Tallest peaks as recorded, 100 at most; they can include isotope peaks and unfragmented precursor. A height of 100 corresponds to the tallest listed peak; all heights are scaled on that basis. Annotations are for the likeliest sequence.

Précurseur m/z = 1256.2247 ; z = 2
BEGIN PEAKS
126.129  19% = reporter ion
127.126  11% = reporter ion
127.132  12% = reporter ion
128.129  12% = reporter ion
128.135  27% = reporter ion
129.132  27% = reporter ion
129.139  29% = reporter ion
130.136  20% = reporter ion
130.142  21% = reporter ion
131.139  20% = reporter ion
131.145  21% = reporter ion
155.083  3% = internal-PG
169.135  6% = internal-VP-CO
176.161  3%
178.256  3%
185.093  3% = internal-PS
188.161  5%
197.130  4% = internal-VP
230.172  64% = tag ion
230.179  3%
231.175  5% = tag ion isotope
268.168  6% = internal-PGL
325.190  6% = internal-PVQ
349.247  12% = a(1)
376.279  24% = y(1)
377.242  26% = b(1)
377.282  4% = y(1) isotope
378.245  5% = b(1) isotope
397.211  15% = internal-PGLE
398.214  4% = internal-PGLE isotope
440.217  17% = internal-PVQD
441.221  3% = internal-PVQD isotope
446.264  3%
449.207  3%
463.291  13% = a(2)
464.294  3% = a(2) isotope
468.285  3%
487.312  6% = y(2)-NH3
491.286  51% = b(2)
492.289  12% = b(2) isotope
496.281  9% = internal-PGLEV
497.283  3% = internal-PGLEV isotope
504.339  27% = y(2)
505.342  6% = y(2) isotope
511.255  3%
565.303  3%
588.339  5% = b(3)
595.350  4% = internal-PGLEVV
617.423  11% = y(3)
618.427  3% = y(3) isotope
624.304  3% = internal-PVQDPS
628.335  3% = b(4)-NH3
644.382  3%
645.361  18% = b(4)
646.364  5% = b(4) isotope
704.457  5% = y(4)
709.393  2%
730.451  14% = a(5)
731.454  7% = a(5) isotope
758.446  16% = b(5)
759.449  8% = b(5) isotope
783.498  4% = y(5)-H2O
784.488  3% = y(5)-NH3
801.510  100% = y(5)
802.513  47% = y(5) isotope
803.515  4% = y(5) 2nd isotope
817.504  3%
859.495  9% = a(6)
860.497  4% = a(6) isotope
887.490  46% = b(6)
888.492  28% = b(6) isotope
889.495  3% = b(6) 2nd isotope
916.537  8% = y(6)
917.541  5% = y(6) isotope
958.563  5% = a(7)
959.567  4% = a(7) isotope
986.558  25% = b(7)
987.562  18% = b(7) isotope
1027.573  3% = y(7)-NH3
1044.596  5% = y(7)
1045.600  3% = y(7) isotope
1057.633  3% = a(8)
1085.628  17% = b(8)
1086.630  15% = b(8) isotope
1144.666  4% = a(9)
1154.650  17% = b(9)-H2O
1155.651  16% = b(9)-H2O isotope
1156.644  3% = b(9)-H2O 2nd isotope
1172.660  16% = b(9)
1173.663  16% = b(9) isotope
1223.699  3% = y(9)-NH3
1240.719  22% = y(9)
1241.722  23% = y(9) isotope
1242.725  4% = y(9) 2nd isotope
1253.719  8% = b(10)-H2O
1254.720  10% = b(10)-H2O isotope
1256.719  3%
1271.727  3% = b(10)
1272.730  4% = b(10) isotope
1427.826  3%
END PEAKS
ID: [TMT6plex]-FNPGLEVVSVPVQDPSIQK[TMT6plex] 99%
Elemental formula: C109[13C]8H189N25[15N]2O33 | Calculated mass: 2510.4150 Da | Organism: Desulfitobacterium hafniense | Precursor neutral mass: 2510.435 Da

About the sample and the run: Source organism: Desulfitobacterium hafniense DCB-2. The sample: strain: DCB-2; material: cells; extract: OFF-Gel peptide fraction; fraction: 01. Cleavage enzyme: trypsin. Spectra were acquired by HCD fragmentation; the instrument was Orbitrap Fusion Lumos.